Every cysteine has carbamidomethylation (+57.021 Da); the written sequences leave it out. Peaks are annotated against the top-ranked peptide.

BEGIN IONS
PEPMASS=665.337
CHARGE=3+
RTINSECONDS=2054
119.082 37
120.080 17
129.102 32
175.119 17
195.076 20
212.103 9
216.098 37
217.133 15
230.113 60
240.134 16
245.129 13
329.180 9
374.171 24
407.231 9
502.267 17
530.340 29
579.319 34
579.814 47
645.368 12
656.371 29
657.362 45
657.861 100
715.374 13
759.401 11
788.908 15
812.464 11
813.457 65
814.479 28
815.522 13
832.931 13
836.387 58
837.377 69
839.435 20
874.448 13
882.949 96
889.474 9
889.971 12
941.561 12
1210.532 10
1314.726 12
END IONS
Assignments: 120.080 = imm. F | 175.119 = y1 | 212.103 = b2-H2O | 216.098 = internal QS | 217.133 = internal PF-CO | 230.113 = b2 | 245.129 = internal PF | 374.171 = internal PFE | 407.231 = y7²⁺ | 502.267 = internal PFEK | 530.340 = y4 | 645.368 = y5 | 657.861 = y11²⁺ | 715.374 = y12²⁺ | 788.908 = y13²⁺ | 813.457 = y7 | 839.435 = y14²⁺ | 882.949 = y15²⁺ | 1314.726 = y11
Ranked matches:
1. TQSTFDPFEKPAN(deam)QVKR (confidence 95%)
Bonds covered: 9 of 16 | Organism: Homo sapiens | Neutral mass: 1992.989 Da | Residues whose order the peaks leave open: T1-Q2, P7-K10, P11-A12, Q14-K16

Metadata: The sample originates from Homo sapiens. The proteins underwent trypsin digestion. Fragmentation type: HCD.